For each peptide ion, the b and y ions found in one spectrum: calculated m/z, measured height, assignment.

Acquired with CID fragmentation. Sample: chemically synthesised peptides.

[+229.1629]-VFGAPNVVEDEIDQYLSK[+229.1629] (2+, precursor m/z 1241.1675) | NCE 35
376.28, Intensität 9 = y1+
463.31, Intensität 27 = y2+
476.31, Intensität 26 = b2+
533.33, Intensität 57 = b3+
576.39, Intensität 54 = y3+
604.37, Intensität 97 = b4+
701.42, Intensität 3 = b5+
739.46, Intensität 23 = y4+
815.46, Intensität 27 = b6+
867.51, Intensität 99 = y5+
914.53, Intensität 43 = b7+
939.49, Intensität 7 = y14++
982.54, Intensität 42 = y6+
1013.60, Intensität 39 = b8+
1077.05, Intensität 7 = y17++
1095.62, Intensität 27 = y7+
1142.64, Intensität 26 = b9+
1224.67, Intensität 40 = y8+
1257.67, Intensität 46 = b10+
1339.69, Intensität 36 = y9+
1386.71, Intensität 25 = b11+
1468.74, Intensität 41 = y10+
1499.79, Intensität 17 = b12+
1567.81, Intensität 49 = y11+
1614.82, Intensität 78 = b13+
1666.87, Intensität 11 = y12+
1742.88, Intensität 9 = b14+
1780.92, Intensität 5 = y13+
1877.97, Intensität 100 = y14+
1905.94, Intensität 11 = b15+
1949.01, Intensität 7 = y15+

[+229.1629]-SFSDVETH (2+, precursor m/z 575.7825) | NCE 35
257.12, Intensität 40 = y2+
317.20, Intensität 2 = b1+
344.15, Intensität 2 = y6++
386.17, Intensität 7 = y3+
417.69, Intensität 1 = y7++
464.27, Intensität 3 = b2+
485.24, Intensität 46 = y4+
551.30, Intensität 5 = b3+
600.26, Intensität 5 = y5+
666.33, Intensität 68 = b4+
687.29, Intensität 2 = y6+
765.40, Intensität 23 = b5+
834.36, Intensität 2 = y7+
894.44, Intensität 100 = b6+
995.49, Intensität 96 = b7+

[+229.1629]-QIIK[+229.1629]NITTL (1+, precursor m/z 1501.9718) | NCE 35
471.31, Intensität 6 = b2+
584.40, Intensität 10 = b3+
918.58, Intensität 19 = y6+
941.65, Intensität 51 = b4+
1031.67, Intensität 14 = y7+
1055.70, Intensität 100 = b5+
1144.75, Intensität 15 = y8+
1168.78, Intensität 94 = b6+
1269.83, Intensität 53 = b7+
1370.88, Intensität 42 = b8+

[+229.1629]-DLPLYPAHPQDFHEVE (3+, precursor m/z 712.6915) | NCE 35
247.13, Intensität 3 = y2+
345.20, Intensität 12 = b1+
458.28, Intensität 9 = b2+
513.23, Intensität 9 = y4+
555.33, Intensität 12 = b3+
568.82, Intensität 18 = b8++
569.25, Intensität 24 = y9++
604.77, Intensität 3 = y10++
617.35, Intensität 3 = b9++
653.30, Intensität 21 = y11++
660.30, Intensität 21 = y5+
668.42, Intensität 27 = b4+
681.37, Intensität 12 = b10++
738.89, Intensität 100 = b11++
812.42, Intensität 58 = b12++
831.48, Intensität 48 = b5+
839.90, Intensität 3 = y14++
880.95, Intensität 58 = b13++
896.44, Intensität 12 = y15++
903.38, Intensität 3 = y7+
945.47, Intensität 39 = b14++
999.57, Intensität 27 = b7+
1000.44, Intensität 45 = y8+
1136.63, Intensität 9 = b8+
1137.50, Intensität 9 = y9+
1305.59, Intensität 3 = y11+

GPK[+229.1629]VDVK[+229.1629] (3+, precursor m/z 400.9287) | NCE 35
256.67, Intensität 2 = b3++
306.21, Intensität 100 = b4++
363.72, Intensität 7 = b5++
376.28, Intensität 6 = y1+
413.26, Intensität 3 = b6++
475.34, Intensität 6 = y2+
512.34, Intensität 3 = b3+
523.85, Intensität 1 = y5++
590.37, Intensität 6 = y3+

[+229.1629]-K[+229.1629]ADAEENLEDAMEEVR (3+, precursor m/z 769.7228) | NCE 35
274.19, Intensität 17 = y2+
294.22, Intensität 2 = b1++
329.74, Intensität 2 = b2++
387.25, Intensität 100 = b3++
403.23, Intensität 9 = y3+
422.77, Intensität 9 = b4++
487.29, Intensität 33 = b5++
489.71, Intensität 5 = y8++
532.27, Intensität 6 = y4+
546.26, Intensität 2 = y9++
551.81, Intensität 32 = b6++
587.43, Intensität 7 = b1+
603.28, Intensität 2 = y10++
608.83, Intensität 62 = b7++
658.47, Intensität 2 = b2+
663.31, Intensität 7 = y5+
665.37, Intensität 45 = b8++
667.80, Intensität 1 = y11++
729.90, Intensität 57 = b9++
732.32, Intensität 6 = y12++
734.35, Intensität 72 = y6+
773.49, Intensität 10 = b3+
787.41, Intensität 88 = b10++
822.93, Intensität 46 = b11++
825.35, Intensität 2 = y14++
844.53, Intensität 4 = b4+
849.38, Intensität 30 = y7+
888.45, Intensität 16 = b12++
952.97, Intensität 30 = b13++
973.57, Intensität 7 = b5+
978.42, Intensität 38 = y8+
1017.49, Intensität 45 = b14++
1067.02, Intensität 16 = b15++
1091.50, Intensität 15 = y9+
1102.61, Intensität 7 = b6+
1205.55, Intensität 11 = y10+
1216.66, Intensität 5 = b7+
1329.74, Intensität 2 = b8+
1334.59, Intensität 5 = y11+
1463.63, Intensität 2 = y12+
1534.67, Intensität 20 = y13+
1720.73, Intensität 1 = y15+

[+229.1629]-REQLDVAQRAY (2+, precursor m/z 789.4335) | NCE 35
386.27, Intensität 5 = b1+
409.22, Intensität 1 = y3+
436.25, Intensität 6 = b5++
515.31, Intensität 3 = b2+
521.30, Intensität 2 = b7++
537.28, Intensität 1 = y4+
585.33, Intensität 4 = b8++
608.32, Intensität 4 = y5+
643.37, Intensität 3 = b3+
663.38, Intensität 15 = b9++
698.90, Intensität 8 = b10++
707.38, Intensität 100 = y6+
756.46, Intensität 6 = b4+
822.41, Intensität 4 = y7+
871.48, Intensität 76 = b5+
935.49, Intensität 2 = y8+
970.55, Intensität 3 = b6+
1041.59, Intensität 3 = b7+
1063.55, Intensität 5 = y9+
1169.65, Intensität 3 = b8+
1192.60, Intensität 7 = y10+

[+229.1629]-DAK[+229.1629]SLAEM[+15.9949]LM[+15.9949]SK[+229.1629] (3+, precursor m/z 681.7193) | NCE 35
463.31, Intensität 2 = y2+
487.31, Intensität 2 = b5++
522.83, Intensität 2 = b6++
587.35, Intensität 2 = b7++
610.34, Intensität 1 = y3+
660.87, Intensität 100 = b8++
717.41, Intensität 2 = b9++
790.93, Intensität 1 = b10++

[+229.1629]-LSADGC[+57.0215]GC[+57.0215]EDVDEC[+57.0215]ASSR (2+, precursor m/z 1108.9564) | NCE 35
343.25, Intensität 6 = b1+
420.22, Intensität 2 = y4+
430.29, Intensität 9 = b2+
501.32, Intensität 6 = b3+
519.71, Intensität 2 = y9++
580.25, Intensität 12 = y5+
616.35, Intensität 94 = b4+
673.37, Intensität 5 = b5+
692.76, Intensität 3 = y12++
709.29, Intensität 64 = y6+
824.32, Intensität 10 = y7+
833.40, Intensität 6 = b6+
890.42, Intensität 5 = b7+
923.39, Intensität 51 = y8+
1038.42, Intensität 13 = y9+
1050.45, Intensität 5 = b8+
1167.46, Intensität 5 = y10+
1179.50, Intensität 10 = b9+
1294.52, Intensität 48 = b10+
1327.49, Intensität 3 = y11+
1384.51, Intensität 10 = y12+
1393.59, Intensität 11 = b11+
1508.62, Intensität 57 = b12+
1544.54, Intensität 3 = y13+
1601.56, Intensität 100 = y14+
1637.66, Intensität 12 = b13+
1716.59, Intensität 6 = y15+
1787.63, Intensität 5 = y16+
1797.69, Intensität 2 = b14+
1868.73, Intensität 3 = b15+
1874.66, Intensität 17 = y17+